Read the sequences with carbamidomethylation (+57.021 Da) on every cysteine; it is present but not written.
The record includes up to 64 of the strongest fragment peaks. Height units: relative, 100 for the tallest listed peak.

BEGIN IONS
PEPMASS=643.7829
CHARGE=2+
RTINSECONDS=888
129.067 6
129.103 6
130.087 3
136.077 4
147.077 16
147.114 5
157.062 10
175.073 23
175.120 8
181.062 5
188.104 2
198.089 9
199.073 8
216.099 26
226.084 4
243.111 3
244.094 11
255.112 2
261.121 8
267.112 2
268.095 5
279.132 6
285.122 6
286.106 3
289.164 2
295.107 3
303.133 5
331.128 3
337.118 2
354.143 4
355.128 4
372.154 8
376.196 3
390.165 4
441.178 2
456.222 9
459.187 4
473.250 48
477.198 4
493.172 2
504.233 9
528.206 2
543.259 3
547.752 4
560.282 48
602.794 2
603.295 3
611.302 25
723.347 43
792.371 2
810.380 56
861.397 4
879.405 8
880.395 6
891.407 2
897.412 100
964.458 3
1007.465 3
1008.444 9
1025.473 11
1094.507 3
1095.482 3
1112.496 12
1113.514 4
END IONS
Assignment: SSSQSSYSPSNR - 0.99
Calculated monoisotopic mass: 1285.5535 Da
Mass error: -1.7 ppm
Explained intensity: 79%
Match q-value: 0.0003
Precursor neutral mass: 1285.551 Da
Cleavage: one end was not made by the enzyme
Residues the ladder does not order: none
Identified fragments: 175.120 (y1), 289.164 (y2), 376.196 (y3), 473.250 (y4), 560.282 (y5), 723.347 (y6), 810.380 (y7), 897.412 (y8), 1025.473 (y9), 1112.496 (y10), 175.073 (b2), 390.165 (b4), 477.198 (b5), 456.222 (y4-NH3), 543.259 (y5-NH3), 792.371 (y7-H2O), 879.405 (y8-H2O), 1007.465 (y9-H2O), 1008.444 (y9-NH3), 504.233 (y9-H2O++), 1095.482 (y10-NH3), 547.752 (y10-H2O++), 157.062 (b2-H2O), 244.094 (b3-H2O), 372.154 (b4-H2O), 459.187 (b5-H2O), 147.077 (a2), 188.104 (internal SQ-CO), 198.089 (internal SQ-H2O), 216.099 (internal SQ), 285.122 (internal SSQ-H2O), 303.133 (internal SSQ), 136.077 (immonium Y)

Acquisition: The digestion used trypsin. Data were collected with HCD fragmentation on Orbitrap Exploris 480.